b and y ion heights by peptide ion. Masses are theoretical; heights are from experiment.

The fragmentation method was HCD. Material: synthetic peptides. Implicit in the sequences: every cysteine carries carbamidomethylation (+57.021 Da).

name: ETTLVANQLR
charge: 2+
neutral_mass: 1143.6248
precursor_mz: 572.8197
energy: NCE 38
peak_list:
  601.342: 100  # y5
  700.410: 77  # y6
  175.119: 21  # y1
  530.305: 21  # y4
  813.494: 21  # y7
  914.542: 17  # y8
  332.145: 9  # b3
  288.203: 7  # y2
  231.098: 6  # b2
  416.262: 6  # y3
  445.229: 2  # b4

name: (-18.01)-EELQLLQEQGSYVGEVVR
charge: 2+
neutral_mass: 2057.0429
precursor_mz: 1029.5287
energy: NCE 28
peak_list:
  482.225: 100  # b4
  595.309: 87  # b5
  559.320: 45  # y5
  965.505: 39  # y9
  708.393: 28  # b6
  1350.665: 28  # y12
  1222.606: 27  # y11
  354.166: 25  # b3
  1093.564: 20  # y10
  175.119: 19  # y1
  373.256: 15  # y3
  658.388: 15  # y6
  274.187: 13  # y2
  821.452: 10  # y7
  1463.749: 9  # y13
  908.484: 8  # y8
  909.491: 6  # y16++
  502.298: 5  # y4
  836.451: 4  # b7
  1150.574: 4  # b10
  732.378: 3  # y13++
  1576.833: 3  # y14
  675.836: 2  # y12++
  241.082: 1  # b2
  788.920: 1  # y14++

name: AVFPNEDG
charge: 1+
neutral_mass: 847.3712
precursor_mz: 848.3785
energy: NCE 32
peak_list:
  531.205: 100  # y5
  678.273: 30  # y6
  434.152: 13  # y4
  171.113: 10  # b2
  318.181: 4  # b3
  320.109: 3  # y3
  191.066: 2  # y2